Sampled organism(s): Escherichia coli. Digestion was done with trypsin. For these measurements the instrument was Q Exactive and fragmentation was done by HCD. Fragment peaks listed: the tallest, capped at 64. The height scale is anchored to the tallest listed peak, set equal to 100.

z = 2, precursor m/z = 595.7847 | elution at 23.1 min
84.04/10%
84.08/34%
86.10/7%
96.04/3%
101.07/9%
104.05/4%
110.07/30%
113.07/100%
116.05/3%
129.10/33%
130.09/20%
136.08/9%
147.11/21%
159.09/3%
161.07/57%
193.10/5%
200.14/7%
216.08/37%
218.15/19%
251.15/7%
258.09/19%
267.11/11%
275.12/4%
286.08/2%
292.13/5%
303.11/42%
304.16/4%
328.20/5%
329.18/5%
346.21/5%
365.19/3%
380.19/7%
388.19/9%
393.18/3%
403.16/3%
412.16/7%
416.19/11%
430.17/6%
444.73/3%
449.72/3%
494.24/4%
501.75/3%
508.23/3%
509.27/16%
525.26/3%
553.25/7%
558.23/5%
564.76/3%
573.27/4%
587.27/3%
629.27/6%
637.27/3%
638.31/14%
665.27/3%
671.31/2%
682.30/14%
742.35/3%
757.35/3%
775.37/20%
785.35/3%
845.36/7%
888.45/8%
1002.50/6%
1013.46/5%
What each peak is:
mz,ion
147.11,y1 +K
218.15,y2 +A
346.21,y3 +Q
509.27,y4 +Y
638.31,y5 +E
775.37,y6 +H
388.19,y6²⁺
888.45,y7 +L
444.73,y7²⁺
1002.50,y8 +N
501.75,y8²⁺
303.11,b2 +[Carbamidomethyl]-MN
416.19,b3 +L
553.25,b4 +H
682.30,b5 +E
845.36,b6 +Y
129.10,y1-H2O
130.09,y1-NH3
200.14,y2-H2O
328.20,y3-H2O
329.18,y3-NH3
286.08,b2-NH3
665.27,b5-NH3
161.07,a1
275.12,a2
525.26,a4
587.27,precursor-NH3²⁺
251.15,internal LH
267.11,internal HE
365.19,internal NLH
380.19,internal LHE
412.16,internal HEY-H2O
430.17,internal HEY
494.24,internal NLHE
558.23,internal HEYQ
84.04,imm E-H2O
84.08,imm K-NH3
86.10,imm L/I
101.07,imm Q
104.05,imm M
110.07,imm H
136.08,imm Y
Proposed sequence: [Carbamidomethyl]-MNLHEYQAK (good, 90%)
Elemental formula: C51H79N15O16S
Bond coverage: 8 of 8
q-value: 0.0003
From protein: Succinate--CoA ligase [ADP-forming] subunit beta (sucC, P0A838)
Taxon: Escherichia coli
Precursor neutral mass: 1189.555 Da